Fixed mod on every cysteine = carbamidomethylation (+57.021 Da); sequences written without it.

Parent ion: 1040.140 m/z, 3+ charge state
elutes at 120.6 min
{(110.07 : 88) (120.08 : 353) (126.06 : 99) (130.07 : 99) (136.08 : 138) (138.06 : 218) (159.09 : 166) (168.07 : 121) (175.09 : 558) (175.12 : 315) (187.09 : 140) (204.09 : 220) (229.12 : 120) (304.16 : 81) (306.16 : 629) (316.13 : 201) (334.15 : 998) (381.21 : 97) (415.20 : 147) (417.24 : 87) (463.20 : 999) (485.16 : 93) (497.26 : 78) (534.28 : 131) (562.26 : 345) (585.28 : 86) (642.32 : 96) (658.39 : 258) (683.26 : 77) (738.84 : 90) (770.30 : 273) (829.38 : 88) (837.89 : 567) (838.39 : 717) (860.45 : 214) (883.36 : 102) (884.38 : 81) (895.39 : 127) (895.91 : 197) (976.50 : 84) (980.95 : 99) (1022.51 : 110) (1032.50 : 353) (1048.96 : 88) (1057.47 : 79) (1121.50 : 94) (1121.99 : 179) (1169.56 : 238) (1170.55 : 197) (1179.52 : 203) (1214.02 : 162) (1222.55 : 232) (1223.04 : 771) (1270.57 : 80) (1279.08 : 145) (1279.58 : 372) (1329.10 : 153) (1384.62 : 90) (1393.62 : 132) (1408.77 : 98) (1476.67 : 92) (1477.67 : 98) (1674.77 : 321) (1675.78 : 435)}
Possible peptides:
* FWEVISDEH[+15.9949]GIDPTGSYHGDSDLQLER (prob. 70%)
Neutral mass: 3117.398 Da
Matched peaks:
immonium H	110.07
immonium F	120.08
immonium Y	136.08
immonium W	159.09
y1	175.12
EV internal	229.12
y2	304.16
a2	306.16
WE internal	316.13
b2	334.15
WEV internal	415.20
y3	417.24
b3	463.20
SDEH[+15.9949] internal	485.16
b4	562.26
y10++	585.28
y5	658.39
y13++	738.84
y15-NH3++	829.38
y15++	837.89
y15++ M+1	838.39
y7	860.45
y16++	895.39
y9	1032.50
y20++	1121.50
y10	1169.56
y22-NH3++	1214.02
y22++	1222.55
y23-NH3++	1270.57
y23++	1279.08
y23++ M+1	1279.58
y25-NH3++	1384.62
y13	1476.67
y26-NH3++	1477.67
y15	1674.77
y15 M+1	1675.78

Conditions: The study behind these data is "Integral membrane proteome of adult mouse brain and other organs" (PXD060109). organism=Mus musculus. Sample conditions: genotype: wild type; material: forebrain; extract: integral membrane fraction (carbonate-extracted); time: adult. For digestion, trypsin was used.